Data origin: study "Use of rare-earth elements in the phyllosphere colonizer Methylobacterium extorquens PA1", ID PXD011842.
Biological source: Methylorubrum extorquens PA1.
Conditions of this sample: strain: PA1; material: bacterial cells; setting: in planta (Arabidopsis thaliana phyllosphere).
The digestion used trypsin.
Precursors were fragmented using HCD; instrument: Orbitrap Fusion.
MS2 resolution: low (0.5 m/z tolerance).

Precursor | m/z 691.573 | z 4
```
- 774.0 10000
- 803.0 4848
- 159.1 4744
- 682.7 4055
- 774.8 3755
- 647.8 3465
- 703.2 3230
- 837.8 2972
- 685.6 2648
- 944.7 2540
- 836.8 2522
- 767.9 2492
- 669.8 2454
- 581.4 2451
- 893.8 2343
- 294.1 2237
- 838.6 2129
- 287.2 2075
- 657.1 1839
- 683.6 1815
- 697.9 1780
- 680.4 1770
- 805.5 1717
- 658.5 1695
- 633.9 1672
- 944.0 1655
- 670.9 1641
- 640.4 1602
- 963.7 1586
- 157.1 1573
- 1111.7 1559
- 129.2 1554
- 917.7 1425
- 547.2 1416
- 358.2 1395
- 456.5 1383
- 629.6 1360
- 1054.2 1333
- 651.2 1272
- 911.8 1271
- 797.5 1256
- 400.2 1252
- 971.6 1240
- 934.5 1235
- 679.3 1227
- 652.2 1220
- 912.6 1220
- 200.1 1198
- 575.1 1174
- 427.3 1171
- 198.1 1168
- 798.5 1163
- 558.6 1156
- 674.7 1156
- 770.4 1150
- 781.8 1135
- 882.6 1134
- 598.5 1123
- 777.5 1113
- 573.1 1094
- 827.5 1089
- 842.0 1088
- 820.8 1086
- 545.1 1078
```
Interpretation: ASQASPDGYTIMM[+15.9949]GHMGTHGAAPALFK (50%) / ASQASPDGYTIM[+15.9949]MGHMGTHGAAPALFK (45%) / ASQASPDGYTIMMGHM[+15.9949]GTHGAAPALFK (5%)
Measured neutral mass: 2762.263 Da
Fragment ions (best match): y1-H2O = 129.2, b2 = 159.1, b3 = 287.2, y2 = 294.1, b4 = 358.2, y9^2+ = 456.5, y13^2+ = 669.8, b13^2+ = 685.6, y14^2+ = 697.9, y20^3+ = 703.2, y23^3+ = 803.0, y16^2+ = 836.8, y17^2+ = 893.8, y18^2+ = 944.0, y20^2+ = 1054.2, y21^2+ = 1111.7